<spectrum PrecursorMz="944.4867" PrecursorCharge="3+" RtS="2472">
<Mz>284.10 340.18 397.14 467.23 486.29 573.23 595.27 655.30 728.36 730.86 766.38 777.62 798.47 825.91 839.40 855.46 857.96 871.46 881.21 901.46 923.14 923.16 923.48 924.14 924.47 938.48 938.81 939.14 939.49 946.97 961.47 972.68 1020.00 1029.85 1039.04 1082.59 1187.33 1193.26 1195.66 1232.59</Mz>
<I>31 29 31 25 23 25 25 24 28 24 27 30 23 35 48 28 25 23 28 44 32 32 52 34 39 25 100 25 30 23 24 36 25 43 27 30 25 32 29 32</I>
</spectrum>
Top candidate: EAEIKNGRLAMIGM[+15.9949]FGLEVQSHVTGK
Posterior probability: 0.45
Alternatives: EAEIKNGRLAM[+15.9949]IGMFGLEVQSHVTGK, 0.15
Same sequence; the site is what is uncertain.
Observed mass: 2830.438 Da
Annotated peaks for the leading candidate: 766.38 b14 2+; 839.40 b15 2+; 855.46 y8; 901.46 y25 3+; 938.81 prec-H2O 3+; 1082.59 b10

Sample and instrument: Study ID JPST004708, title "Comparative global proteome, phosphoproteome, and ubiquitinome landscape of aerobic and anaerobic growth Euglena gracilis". In terms of species, the sample is from Euglena gracilis. Sample details: strain: NIES-48; material: cells; treatment: aerobic; medium: nitrogen-free modified Cramer-Myers medium pH 3.5; extract: K-epsilon-GG ubiquitin remnant peptide enrichment; method: timsTOF HT, 60 min gradient, DDA. Digestion: trypsin. Low-resolution MS/MS; allow 0.5 m/z on fragment masses.